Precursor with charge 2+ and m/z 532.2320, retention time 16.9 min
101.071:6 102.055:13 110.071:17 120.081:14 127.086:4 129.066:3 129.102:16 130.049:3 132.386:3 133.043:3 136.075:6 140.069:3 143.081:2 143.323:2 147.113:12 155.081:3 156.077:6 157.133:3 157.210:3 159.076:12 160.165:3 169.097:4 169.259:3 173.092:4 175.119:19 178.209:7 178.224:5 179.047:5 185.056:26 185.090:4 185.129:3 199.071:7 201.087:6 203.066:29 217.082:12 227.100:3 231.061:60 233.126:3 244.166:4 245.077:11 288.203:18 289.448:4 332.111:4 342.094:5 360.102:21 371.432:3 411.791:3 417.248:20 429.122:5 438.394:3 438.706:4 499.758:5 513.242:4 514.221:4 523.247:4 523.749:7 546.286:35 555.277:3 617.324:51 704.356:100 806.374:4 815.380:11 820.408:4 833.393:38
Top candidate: DDESAEEIR, firm
Mods: none | Elemental formula: C41H66N12O21 | Mass error: +2.7 ppm | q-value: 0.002 | Neutral mass: 1062.449 Da | Specificity: one end was not made by the enzyme | Order taken from the database: none
Peak assignments: 704.356: y6; 231.061: b2; 617.324: y5; 833.393: y7; 546.286: y4; 203.066: a2; 360.102: b3; 417.248: y3; 175.119: y1; 288.203: y2; 102.055: imm E; 217.082: internal ES; 159.076: internal SA; 245.077: internal DE; 815.380: y7-H2O; 199.071: internal ES-H2O; 201.087: internal AE; 429.122: b4-H2O; 342.094: b3-H2O; 173.092: internal AE-CO; 332.111: a3

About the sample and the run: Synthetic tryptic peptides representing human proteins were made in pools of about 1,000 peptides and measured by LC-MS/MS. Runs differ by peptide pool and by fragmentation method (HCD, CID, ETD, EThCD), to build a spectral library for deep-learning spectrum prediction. Experimental condition: run type: standard; material: synthetic tryptic peptide pool. The peptide ions were fragmented by HCD; the mass spectrometer was Orbitrap Fusion ETD. Material: synthetic peptides.